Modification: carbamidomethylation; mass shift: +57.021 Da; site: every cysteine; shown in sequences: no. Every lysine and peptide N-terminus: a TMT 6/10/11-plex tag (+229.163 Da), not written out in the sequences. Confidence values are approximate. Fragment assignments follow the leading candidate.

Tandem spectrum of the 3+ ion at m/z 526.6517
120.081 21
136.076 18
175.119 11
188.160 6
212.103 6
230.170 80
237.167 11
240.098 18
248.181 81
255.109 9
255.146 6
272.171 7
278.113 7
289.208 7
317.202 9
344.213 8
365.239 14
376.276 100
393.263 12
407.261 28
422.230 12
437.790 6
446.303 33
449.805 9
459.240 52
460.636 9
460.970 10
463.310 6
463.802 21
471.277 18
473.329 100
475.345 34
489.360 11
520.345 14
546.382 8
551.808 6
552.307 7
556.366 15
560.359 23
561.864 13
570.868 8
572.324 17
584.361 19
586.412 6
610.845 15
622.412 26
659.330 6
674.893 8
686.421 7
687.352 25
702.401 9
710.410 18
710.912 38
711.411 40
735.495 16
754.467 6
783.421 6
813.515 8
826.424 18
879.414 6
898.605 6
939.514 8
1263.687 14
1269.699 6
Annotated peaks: 120.081: immonium F; 230.170: whole tag; 344.213: b(1)+; 376.276: y(1)+; 422.230: b(5)++; 437.790: y(5)-NH3++; 446.303: y(5)++; 459.240: b(2)+; 475.345: y(2)+; 552.307: b(7)++; 560.359: y(7)++; 572.324: b(3)+; 622.412: y(3)+; 687.352: b(4)+; 735.495: y(4)+; 826.424: b(5)-NH3+; 939.514: b(6)-NH3+
First choice: NDLDRLFVK (prob. 99%)
Formula: C66[13C]8H122N16[15N]2O19
Calculated mass: 1576.9343 Da
Mass error: -0.6 ppm
Intensity explained: 40%
Bond coverage: 8 of 8
Species: Homo sapiens
Measured neutral mass: 1576.933 Da
Order not fixed by the main ion series: none

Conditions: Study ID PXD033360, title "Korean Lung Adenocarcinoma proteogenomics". The specimen is from Homo sapiens. Sample details: material: lung tissue; clinical group: never-smoker lung adenocarcinoma without EGFR or ALK alteration; extract: tryptic peptides, high-pH reversed-phase fraction, global proteome; fraction: 12. enzyme=trypsin. How were the spectra acquired? On Q Exactive, using HCD.